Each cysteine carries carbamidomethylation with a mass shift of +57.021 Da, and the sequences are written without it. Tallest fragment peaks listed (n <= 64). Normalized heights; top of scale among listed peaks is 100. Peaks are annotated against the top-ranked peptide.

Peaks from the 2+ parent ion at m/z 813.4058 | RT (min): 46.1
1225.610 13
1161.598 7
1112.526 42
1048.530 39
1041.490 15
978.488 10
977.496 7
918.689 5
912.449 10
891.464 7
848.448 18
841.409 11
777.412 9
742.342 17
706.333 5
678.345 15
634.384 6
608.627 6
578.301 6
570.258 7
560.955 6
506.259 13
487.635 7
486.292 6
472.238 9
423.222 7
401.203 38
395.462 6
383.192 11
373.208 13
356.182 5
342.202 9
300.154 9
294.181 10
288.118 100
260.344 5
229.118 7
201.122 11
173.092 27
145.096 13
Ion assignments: 288.118: b3, 1112.526: y10, 1048.530: y10-CH4SO, 401.203: b4, 173.092: b2, 848.448: y8-CH4SO, 742.342: y6, 1041.490: y9, 678.345: y6-CH4SO, 373.208: a4, 145.096: a2, 506.259: y4-CH4SO, 1225.610: y11, 383.192: b4-H2O, 841.409: y7, 201.122: int(VT), 912.449: y8, 294.181: y2, 300.154: int(ADL), 342.202: int(DLI), 777.412: y7-CH4SO, 570.258: y4, 423.222: y3, 229.118: int(DL), 977.496: y9-CH4SO
Sequence: TADLIAEAVTAM[Oxidation]EFK
Estimated confidence: 0.99
PTMs: oxidation on M12; Chemical formula: C71H116N16O25S; Theoretical neutral mass: 1624.8018 Da; Precursor mass error: -2.9 ppm; Matched intensity: 83%; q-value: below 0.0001; Protein: Dihydrolipoyl dehydrogenase (Fjoh_2133, A5FI10); Residues: 418-432; Protein's organism: Flavobacterium johnsoniae; Order taken from the database: T1-A2, T10-A11, F14-K15

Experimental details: Organism(s): Flavobacterium johnsoniae UW101. The proteins underwent trypsin digestion. Instrument of acquisition: Orbitrap Fusion Lumos.